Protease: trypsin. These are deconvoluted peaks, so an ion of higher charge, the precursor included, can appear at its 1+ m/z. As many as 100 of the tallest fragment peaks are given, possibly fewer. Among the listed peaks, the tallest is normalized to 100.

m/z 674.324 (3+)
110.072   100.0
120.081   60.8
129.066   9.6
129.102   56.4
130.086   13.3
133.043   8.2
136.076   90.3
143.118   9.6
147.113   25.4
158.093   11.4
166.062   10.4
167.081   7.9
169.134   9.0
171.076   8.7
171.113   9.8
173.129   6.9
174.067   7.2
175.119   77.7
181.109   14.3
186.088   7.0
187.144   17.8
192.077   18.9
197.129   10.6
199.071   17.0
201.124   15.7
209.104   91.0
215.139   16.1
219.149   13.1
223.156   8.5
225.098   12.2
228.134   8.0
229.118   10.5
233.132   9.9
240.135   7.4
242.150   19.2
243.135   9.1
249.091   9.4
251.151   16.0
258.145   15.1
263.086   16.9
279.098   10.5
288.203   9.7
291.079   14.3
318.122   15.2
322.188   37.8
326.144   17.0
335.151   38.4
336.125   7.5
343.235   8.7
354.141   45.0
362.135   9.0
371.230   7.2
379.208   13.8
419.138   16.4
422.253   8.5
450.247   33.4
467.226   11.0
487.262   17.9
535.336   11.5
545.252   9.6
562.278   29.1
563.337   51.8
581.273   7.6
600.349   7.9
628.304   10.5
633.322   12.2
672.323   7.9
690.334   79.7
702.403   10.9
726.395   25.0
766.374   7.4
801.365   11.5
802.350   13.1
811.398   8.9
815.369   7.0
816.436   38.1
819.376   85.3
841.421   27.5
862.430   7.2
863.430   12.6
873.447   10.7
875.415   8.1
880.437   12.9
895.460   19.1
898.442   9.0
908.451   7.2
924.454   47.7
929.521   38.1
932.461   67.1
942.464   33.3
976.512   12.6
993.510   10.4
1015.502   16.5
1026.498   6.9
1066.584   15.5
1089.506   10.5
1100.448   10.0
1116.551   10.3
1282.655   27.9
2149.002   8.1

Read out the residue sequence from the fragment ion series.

The precursor has m/z 674.324 and charge 3+, which gives a neutral mass of 2019.950 Da.

y ladder, read from the C-terminal end, beginning with water plus a proton (19.018):
y1 175.119: +156.101 = R
y2 335.151: +160.032 = C(+57.02)
y4 562.278: +227.127 = possibly A + R, or L/I + N, or Q + V
y5 690.334: +128.056 = Q
y6 819.376: +129.042 = E
y7 932.461: +113.085 = L/I
The gap from the last y ion to the whole peptide (MH+) is 1088.50, which corresponds to a gap of unknown composition

b series (read from the N-terminus; start 1.007, a proton):
b2 209.104: +208.097 = possibly A + H
b3 322.188: +113.084 = L/I
b4 379.208: +57.020 = G
b5 450.247: +71.039 = A
b6 563.337: +113.090 = L/I
b7 726.395: +163.058 = Y
b8 841.421: +115.026 = D
b9 942.464: +101.043 = T
b10 1089.506: +147.042 = M(+15.99)

Reading, N- to C-terminus: (208.097 Da)LGALYDTM(ox)LEQ(227.127 Da)C(cam)R (unresolved stretches are given as masses). Each L may be isoleucine.

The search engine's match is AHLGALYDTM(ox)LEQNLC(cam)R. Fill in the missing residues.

AH weighs 208.096, for the gap of 208.097.
NL weighs 227.127, for the gap of 227.127.
Calculated mass 2019.951 Da; observed 2019.950 Da.

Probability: 0.99
Fragment assignments: Imm-H at 110.07, b2+ at 209.10, Imm-Y at 136.08, y6+ at 819.38, y5+ at 690.33, y1+ at 175.12, y7+ at 932.46, b6+ at 563.34, b9-H2O+ at 924.45, y2+ at 335.15, b3+ at 322.19, b5+ at 450.25, b9+ at 942.46, y4+ at 562.28, b8+ at 841.42, b7+ at 726.40, int. LGA at 242.15, y8-CH4SO+ at 1015.50, int. LE-CO at 215.14, int. HL at 251.15, y2-NH3+ at 318.12, a2+ at 181.11, b4+ at 379.21, y6-NH3+ at 802.35, a6+ at 535.34, y6-H2O+ at 801.37, y1-NH3+ at 158.09, int. YD at 279.10, b10+ at 1089.51, y9-CH4SO+ at 1116.55, int. LG at 171.11, b10++ at 545.25, int. GA at 129.07, int. LG-CO at 143.12, int. TM(ox) at 249.09, int. LE at 243.14, int. HL-CO at 223.16, a5+ at 422.25, Imm-C(cam) at 133.04, int. NL at 228.13